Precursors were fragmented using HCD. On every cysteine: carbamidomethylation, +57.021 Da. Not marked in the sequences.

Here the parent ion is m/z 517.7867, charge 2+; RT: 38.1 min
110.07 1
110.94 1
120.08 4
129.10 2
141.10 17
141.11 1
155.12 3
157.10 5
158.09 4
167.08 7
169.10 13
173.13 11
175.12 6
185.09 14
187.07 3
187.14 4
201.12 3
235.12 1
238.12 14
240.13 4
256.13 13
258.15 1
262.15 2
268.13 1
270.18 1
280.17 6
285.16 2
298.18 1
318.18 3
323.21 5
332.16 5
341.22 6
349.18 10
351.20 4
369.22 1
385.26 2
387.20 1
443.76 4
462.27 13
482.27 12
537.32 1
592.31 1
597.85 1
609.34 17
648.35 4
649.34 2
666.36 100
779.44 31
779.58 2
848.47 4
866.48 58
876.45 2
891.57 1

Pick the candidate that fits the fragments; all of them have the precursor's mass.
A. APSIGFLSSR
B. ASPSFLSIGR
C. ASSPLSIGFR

Select A (APSIGFLSSR).

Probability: 0.99
Fragment annotation: 120.08 (Imm-F), 141.10 (a2), 157.10 (internal PS-CO), 158.09 (y1-NH3), 167.08 (internal PS-H2O), 169.10 (b2), 173.13 (internal SI-CO), 175.12 (y1), 185.09 (internal PS), 201.12 (internal SI), 238.12 (b3-H2O), 240.13 (internal SIG-H2O), 256.13 (b3), 258.15 (internal SIG), 262.15 (y2), 280.17 (internal PSI-H2O), 298.18 (internal PSI), 318.18 (internal IGF), 332.16 (y3-NH3), 341.22 (a4), 349.18 (y3), 351.20 (b4-H2O), 369.22 (b4), 462.27 (y4), 482.27 (y9 2+), 592.31 (y5-NH3), 609.34 (y5), 648.35 (y6-H2O), 666.36 (y6), 779.44 (y7), 848.47 (y8-H2O), 866.48 (y8)